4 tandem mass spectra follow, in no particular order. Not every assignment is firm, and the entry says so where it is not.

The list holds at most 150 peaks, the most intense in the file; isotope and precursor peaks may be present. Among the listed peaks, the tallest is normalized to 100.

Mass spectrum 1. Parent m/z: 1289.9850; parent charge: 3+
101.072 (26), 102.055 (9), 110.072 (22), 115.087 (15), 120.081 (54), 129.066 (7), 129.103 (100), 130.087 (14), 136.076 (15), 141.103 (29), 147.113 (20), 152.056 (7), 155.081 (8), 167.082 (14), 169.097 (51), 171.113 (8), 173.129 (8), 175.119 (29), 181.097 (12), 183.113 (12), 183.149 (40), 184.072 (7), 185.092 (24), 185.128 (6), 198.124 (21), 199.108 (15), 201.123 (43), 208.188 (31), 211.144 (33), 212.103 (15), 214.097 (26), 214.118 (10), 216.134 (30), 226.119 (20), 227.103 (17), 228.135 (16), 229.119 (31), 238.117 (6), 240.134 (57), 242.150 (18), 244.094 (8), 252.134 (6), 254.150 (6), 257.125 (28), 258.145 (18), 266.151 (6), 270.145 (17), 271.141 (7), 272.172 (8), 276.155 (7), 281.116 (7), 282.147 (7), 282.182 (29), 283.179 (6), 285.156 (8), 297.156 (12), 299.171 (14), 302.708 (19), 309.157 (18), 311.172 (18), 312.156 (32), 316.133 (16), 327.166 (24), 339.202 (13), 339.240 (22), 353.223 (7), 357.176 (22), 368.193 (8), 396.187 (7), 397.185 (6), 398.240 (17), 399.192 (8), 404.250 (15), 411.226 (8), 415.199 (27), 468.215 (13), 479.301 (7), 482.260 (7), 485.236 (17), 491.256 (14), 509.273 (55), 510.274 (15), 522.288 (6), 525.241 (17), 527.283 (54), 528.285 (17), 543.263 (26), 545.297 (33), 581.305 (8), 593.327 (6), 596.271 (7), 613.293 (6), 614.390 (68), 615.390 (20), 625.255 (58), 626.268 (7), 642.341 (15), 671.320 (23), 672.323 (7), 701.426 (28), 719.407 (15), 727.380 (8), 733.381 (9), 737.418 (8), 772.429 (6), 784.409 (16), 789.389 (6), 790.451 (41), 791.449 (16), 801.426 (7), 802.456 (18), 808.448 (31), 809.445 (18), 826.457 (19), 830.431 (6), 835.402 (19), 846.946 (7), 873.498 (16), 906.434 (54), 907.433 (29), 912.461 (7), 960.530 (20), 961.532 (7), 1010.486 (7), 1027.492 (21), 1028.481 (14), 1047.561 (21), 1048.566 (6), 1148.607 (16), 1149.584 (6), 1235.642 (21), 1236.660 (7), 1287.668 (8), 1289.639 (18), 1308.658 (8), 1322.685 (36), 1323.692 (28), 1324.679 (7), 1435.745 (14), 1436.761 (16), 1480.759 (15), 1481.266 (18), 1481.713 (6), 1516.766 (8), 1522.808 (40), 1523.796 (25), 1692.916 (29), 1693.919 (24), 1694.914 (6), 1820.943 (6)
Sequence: KSS(+79.97)LEPLAPSMVQQLQDLQGLSLSSTSSATSPLKEK as its M+2 isotope (confidence 40%) or KSS(+79.97)LEPLAPSMVQ(+0.98)QLQDLQGLSLSSTSSATSPLKEK as its M+1 isotope (confidence 15%) or KSS(+79.97)LEPLAPSMVQQ(+0.98)LQDLQGLSLSSTSSATSPLKEK as its M+1 isotope (confidence 15%) or KSS(+79.97)LEPLAPSMVQQLQ(+0.98)DLQGLSLSSTSSATSPLKEK as its M+1 isotope (confidence 10%)
Either deamidation, or the instrument picked a heavier isotope.
Peak annotations (top candidate): immonium Q = 101.072, immonium E = 102.055, y1-18 = 129.103, y1-17 = 130.087, y1 = 147.113, b2-18 = 198.124, b2-17 = 199.108, b2 = 216.134, y2-18 = 258.145, y2 = 276.155, internal PLA = 282.182, b3-98 = 285.156, internal LQG = 299.171, internal PSM = 316.133, internal PLK = 339.240, internal LQD = 357.176, b4-98 = 398.240, y3 = 404.250, internal EPLA = 411.226, internal PSMV = 415.199, internal QLQD = 485.236, b5-98 = 527.283, b5-98 13C = 528.285, internal PSMVQ = 543.263, y5 = 614.390, y5 13C = 615.390, b5 = 625.255, internal PSMVQQ = 671.320, internal PSMVQQ 13C = 672.323, y6 = 701.426, b7-98 = 737.418, y7 = 802.456, b8-98 = 808.448, b8-98 13C = 809.445, b7 = 835.402, y17^2+ = 846.946, y8 = 873.498, b8 = 906.434, b8 13C = 907.433, y9 = 960.530, y9 13C = 961.532, y10 = 1047.561, y10 13C = 1048.566, y11 = 1148.607, y12 = 1235.642, y13 = 1322.685, y13 13C = 1323.692, y14 = 1435.745, y28^2+ = 1480.759, y28^2+ 13C = 1481.266, y15 = 1522.808, y17 = 1692.916, y17 13C = 1693.919, y17 13C2 = 1694.914, y18 = 1820.943

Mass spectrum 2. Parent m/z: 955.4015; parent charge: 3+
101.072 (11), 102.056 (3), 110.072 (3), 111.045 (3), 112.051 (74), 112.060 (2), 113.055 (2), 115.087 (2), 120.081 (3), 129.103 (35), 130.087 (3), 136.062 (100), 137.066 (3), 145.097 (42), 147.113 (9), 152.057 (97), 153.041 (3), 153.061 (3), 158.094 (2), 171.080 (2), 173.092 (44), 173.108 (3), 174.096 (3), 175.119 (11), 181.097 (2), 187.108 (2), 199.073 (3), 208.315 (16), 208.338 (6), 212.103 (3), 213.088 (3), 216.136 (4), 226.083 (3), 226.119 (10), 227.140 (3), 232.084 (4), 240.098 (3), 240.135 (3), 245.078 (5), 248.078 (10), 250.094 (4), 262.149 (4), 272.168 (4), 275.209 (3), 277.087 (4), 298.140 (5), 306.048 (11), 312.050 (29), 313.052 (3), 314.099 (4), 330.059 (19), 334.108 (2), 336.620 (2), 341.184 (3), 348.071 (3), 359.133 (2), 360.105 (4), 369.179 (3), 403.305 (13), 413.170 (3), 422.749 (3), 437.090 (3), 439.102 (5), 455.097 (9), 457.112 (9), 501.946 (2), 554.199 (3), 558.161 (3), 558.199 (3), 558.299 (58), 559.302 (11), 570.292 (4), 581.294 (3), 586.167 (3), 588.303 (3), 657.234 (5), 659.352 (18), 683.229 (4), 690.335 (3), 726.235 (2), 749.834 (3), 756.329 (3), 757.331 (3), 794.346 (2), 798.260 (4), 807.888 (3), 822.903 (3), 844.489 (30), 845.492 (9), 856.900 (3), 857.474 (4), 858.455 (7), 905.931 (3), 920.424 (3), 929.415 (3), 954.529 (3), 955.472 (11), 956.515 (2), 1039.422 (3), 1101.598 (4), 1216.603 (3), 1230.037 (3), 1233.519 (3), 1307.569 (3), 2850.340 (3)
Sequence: TAVS(+79.97)EDEDVEM(+15.99)ADASDEQPQTDKKK as its M+2 isotope (confidence 85%)
Peak annotations: immonium Q = 101.072, immonium E = 102.056, y1-18 = 129.103, y1-17 = 130.087, a2 = 145.097, y1 = 147.113, b2 = 173.092, b2 13C = 174.096, y2 = 275.209, b4-98 = 341.184, y3 = 403.305, y7^2+ = 422.749, b6 = 683.229, y7 = 844.489, y7 13C = 845.492, y9 = 1101.598

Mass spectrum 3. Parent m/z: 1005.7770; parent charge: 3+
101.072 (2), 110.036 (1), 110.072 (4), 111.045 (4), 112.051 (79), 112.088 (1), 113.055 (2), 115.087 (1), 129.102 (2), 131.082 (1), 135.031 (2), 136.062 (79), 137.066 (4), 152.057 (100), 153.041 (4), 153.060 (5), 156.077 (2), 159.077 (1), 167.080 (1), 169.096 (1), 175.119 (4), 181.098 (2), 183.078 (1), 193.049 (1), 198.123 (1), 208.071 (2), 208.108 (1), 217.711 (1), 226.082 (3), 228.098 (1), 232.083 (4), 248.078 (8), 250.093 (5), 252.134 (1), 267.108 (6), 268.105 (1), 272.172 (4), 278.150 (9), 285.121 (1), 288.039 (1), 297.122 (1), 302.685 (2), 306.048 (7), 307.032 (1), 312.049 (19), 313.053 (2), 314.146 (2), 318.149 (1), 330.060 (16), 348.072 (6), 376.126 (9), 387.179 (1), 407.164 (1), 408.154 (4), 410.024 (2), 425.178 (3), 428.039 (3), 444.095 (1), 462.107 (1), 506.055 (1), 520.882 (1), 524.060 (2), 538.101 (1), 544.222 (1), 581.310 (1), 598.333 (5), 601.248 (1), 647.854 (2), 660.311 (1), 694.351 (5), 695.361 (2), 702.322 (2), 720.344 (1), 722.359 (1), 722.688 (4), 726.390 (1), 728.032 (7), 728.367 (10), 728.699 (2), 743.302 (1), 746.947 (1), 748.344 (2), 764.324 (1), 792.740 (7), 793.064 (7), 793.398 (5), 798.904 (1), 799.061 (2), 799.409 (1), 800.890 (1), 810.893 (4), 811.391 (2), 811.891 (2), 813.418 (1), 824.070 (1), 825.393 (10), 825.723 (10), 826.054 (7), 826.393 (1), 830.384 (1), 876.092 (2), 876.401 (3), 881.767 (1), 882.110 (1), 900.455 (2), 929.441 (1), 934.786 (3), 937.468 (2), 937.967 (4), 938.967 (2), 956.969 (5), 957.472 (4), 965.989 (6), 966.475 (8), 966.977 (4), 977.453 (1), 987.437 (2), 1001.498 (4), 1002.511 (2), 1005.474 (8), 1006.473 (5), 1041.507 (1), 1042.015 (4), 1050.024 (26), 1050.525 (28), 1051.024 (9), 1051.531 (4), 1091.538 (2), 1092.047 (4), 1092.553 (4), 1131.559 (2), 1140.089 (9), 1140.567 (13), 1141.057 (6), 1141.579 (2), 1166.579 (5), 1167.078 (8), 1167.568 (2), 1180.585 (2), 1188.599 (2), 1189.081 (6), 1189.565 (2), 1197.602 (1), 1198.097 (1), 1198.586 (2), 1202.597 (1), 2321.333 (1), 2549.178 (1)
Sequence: GTSS(+79.97)QPPT(+79.97)PAGPRPPSHSNTSSQPTQPR as its M+1 isotope (confidence 45%) or GTS(+79.97)SQPPT(+79.97)PAGPRPPSHSNTSSQPTQPR as its M+1 isotope (confidence 30%) or GTS(+79.97)S(+79.97)QPPTPAGPRPPSHSNTSSQPTQPR as its M+1 isotope (confidence 10%)
Same sequence; the site is what is uncertain.
Peak annotations (top candidate): immonium Q = 101.072, immonium H = 110.072, immonium R-17 = 112.088, a2 = 131.082, b2 = 159.077, y1 = 175.119, b3-18 = 228.098, y2 = 272.172, y5-17 = 581.310, y5 = 598.333, y6 = 726.390, y15^2+ = 810.893, y15^2+ 13C = 811.391, y15^2+ 13C2 = 811.891, y7 = 813.418, y8 = 900.455, y17^2+ = 937.468, y17^2+ 13C = 937.967, y18-18^2+ = 956.969, y18-18^2+ 13C = 957.472, y18^2+ = 965.989, y9 = 1001.498, y20-17^2+ = 1041.507, y20-17^2+ 13C = 1042.015, y20^2+ = 1050.024, y20^2+ 13C = 1050.525, y20^2+ 13C2 = 1051.024, y20^2+ 13C3 = 1051.531, y21-98^2+ = 1091.538, y21-98^2+ 13C = 1092.047, y21-98^2+ 13C2 = 1092.553, y23-98^2+ = 1188.599

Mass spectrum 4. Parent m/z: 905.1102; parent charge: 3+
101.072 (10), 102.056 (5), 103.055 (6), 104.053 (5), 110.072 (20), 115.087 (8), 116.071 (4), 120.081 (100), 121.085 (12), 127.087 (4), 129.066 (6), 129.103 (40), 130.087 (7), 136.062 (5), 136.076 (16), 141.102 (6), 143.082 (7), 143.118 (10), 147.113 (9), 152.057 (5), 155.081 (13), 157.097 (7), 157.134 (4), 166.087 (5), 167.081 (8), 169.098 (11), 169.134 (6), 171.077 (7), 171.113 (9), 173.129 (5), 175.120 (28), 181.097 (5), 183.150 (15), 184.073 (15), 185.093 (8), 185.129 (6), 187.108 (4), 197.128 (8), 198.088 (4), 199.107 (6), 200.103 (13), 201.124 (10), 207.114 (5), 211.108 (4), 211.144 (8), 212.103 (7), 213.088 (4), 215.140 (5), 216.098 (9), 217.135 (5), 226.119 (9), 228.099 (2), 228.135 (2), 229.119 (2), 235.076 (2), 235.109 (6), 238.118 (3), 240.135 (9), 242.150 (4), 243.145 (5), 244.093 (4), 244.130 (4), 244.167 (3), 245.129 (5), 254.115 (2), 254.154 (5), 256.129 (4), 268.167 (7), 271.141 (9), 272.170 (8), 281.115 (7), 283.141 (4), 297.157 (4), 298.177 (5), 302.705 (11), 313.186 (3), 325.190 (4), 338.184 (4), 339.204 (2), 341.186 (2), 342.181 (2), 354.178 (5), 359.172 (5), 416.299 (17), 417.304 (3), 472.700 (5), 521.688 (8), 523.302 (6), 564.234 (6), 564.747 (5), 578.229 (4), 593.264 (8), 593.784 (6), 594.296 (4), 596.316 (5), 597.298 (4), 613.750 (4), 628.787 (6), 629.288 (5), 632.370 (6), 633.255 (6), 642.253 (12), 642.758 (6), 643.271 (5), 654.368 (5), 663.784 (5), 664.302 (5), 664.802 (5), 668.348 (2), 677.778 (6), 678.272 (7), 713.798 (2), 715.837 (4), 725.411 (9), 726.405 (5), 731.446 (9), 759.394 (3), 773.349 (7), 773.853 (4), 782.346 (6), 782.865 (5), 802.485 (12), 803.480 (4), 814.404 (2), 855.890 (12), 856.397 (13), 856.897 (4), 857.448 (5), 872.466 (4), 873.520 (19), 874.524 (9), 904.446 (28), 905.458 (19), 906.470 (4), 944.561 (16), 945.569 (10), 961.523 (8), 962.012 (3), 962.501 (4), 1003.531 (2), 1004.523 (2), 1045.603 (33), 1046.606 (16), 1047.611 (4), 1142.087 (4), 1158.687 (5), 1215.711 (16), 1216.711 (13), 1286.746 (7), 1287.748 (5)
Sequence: SM(+15.99)S(+79.97)PSRGGDALAGAAAGITAAAVTDKLR as its M+2 isotope (confidence 55%) or S(+79.97)M(+15.99)SPSRGGDALAGAAAGITAAAVTDKLR as its M+2 isotope (confidence 30%) or SM(+15.99)SPS(+79.97)RGGDALAGAAAGITAAAVTDKLR as its M+2 isotope (confidence 15%)
Same sequence; the site is what is uncertain.
Peak annotations (top candidate): immonium M = 104.053, b2-64 = 171.077, y1 = 175.120, internal AGA = 200.103, internal TAA-18 = 226.119, b2 = 235.076, internal LAG = 242.150, internal GDA = 244.093, internal TAA = 244.130, internal AGAA = 271.141, internal ALAG = 313.186, y3 = 416.299, y3 13C = 417.304, b10-98^2+ = 472.700, b10^2+ = 521.688, y10^2+ = 523.302, b11^2+ = 578.229, b13-98^2+ = 593.264, b12^2+ = 613.750, b14-98^2+ = 628.787, b14-98^2+ 13C = 629.288, y5 = 632.370, b13-18^2+ = 633.255, b13^2+ = 642.253, b13^2+ 13C = 642.758, b15-98^2+ = 664.302, b15-98^2+ 13C = 664.802, b14^2+ = 677.778, y6 = 731.446, y7 = 802.485, y8 = 873.520, y8 13C = 874.524, precursor^3+ = 904.446, y9 = 944.561, y9 13C = 945.569, y10 = 1045.603, y10 13C = 1046.606, y10 13C2 = 1047.611, y11 = 1158.687, y12 = 1215.711, y12 13C = 1216.711, y13 = 1286.746, y13 13C = 1287.748

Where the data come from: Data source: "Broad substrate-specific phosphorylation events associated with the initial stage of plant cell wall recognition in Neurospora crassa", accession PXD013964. The sample was obtained from Neurospora crassa. Sample details: strain: FGSC 2489; genotype: wild type; medium: Vogel's salts, pre-grown on 2% sucrose; treatment: D-xylose; dose: 2 mM; time: 2 minute; extract: IMAC phosphopeptide enrichment. Peptides were produced with trypsin as the protease. The measurements were made on Q Exactive.